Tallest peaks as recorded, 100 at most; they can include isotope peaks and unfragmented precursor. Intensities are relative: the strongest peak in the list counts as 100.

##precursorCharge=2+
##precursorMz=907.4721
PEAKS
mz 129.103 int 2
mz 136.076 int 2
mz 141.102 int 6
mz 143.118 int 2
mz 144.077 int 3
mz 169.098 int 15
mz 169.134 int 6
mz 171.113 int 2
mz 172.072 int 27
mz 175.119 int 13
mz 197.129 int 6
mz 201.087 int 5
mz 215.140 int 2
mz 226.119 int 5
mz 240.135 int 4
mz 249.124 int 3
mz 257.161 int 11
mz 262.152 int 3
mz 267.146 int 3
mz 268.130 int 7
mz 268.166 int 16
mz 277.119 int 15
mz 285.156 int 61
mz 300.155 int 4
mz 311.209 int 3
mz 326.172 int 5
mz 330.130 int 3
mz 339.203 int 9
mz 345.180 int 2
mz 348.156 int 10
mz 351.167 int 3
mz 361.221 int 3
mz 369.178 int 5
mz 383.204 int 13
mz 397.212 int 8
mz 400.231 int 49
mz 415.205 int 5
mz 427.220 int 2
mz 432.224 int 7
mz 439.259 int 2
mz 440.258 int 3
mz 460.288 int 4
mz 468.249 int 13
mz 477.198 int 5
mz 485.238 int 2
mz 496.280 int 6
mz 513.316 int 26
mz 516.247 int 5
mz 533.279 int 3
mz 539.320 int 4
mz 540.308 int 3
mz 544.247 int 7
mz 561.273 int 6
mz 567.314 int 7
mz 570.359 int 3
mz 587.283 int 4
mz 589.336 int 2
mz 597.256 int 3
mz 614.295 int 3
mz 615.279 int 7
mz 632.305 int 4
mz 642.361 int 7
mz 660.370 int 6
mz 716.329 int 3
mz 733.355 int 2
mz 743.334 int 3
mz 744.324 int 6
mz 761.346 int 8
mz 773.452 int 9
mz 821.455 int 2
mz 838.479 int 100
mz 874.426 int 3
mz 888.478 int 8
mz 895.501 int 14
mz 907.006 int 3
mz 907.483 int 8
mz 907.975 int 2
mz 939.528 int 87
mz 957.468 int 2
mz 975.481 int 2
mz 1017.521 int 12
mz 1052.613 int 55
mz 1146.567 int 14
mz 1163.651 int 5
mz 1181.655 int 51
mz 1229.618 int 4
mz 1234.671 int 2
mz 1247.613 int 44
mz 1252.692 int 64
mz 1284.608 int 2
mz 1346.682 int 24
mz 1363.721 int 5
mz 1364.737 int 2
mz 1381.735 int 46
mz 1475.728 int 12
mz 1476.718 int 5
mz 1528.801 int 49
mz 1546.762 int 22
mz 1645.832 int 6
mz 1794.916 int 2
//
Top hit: NGLFEAEITPVEIPQR at M+1 (prob. 90%)
Chemical formula: C81H129N21O26
Explained intensity: 72%
Residues the ladder does not order: N1-G2, P10-V11, P14-Q15
Explained peaks: 143.118 (int GL-CO) | 144.077 (a2+) | 169.134 (int PV-CO) | 171.113 (int GL) | 172.072 (b2+) | 175.119 (y1+) | 197.129 (int PV) | 201.087 (int EA) | 215.140 (int IT) | 226.119 (int PQ) | 249.124 (int FE-CO) | 257.161 (a3+) | 267.146 (b3-H2O+) | 268.130 (b3-NH3+) | 277.119 (int FE) | 285.156 (b3+) | 326.172 (int PVE) | 330.130 (int EAE) | 339.203 (int IPQ) | 348.156 (int FEA) | 383.204 (y3-NH3+) | 400.231 (y3+) | 427.220 (int TPVE) | 432.224 (b4+) | 439.259 (int PVEI) | 468.249 (int EIPQ) | 477.198 (int FEAE) | 513.316 (y4+) | 544.247 (b5-NH3+) | 561.273 (b5+) | 614.295 (b6-H2O+) | 615.279 (b6-NH3+) | 632.305 (b6+) | 642.361 (y5+) | 733.355 (a7+) | 743.334 (b7-H2O+) | 744.324 (b7-NH3+) | 761.346 (b7+) | 821.455 (y14++) | 838.479 (y7+) | 874.426 (b8+) | 939.528 (y8+) | 957.468 (b9-H2O+) | 975.481 (b9+) | 1052.613 (y9+) | 1163.651 (y10-H2O+) | 1181.655 (y10+) | 1234.671 (y11-H2O+) | 1252.692 (y11+) | 1363.721 (y12-H2O+) | 1381.735 (y12+) | 1528.801 (y13+)

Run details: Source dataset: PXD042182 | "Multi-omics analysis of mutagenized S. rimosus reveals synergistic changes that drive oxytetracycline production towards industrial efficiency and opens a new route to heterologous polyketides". The specimen is from Streptomyces rimosus subsp. rimosus. Sample conditions: material: cells. Enzyme: trypsin. The spectra were recorded on Q Exactive HF. Where isotope peaks gave a fragment's charge, it was converted to its singly charged m/z.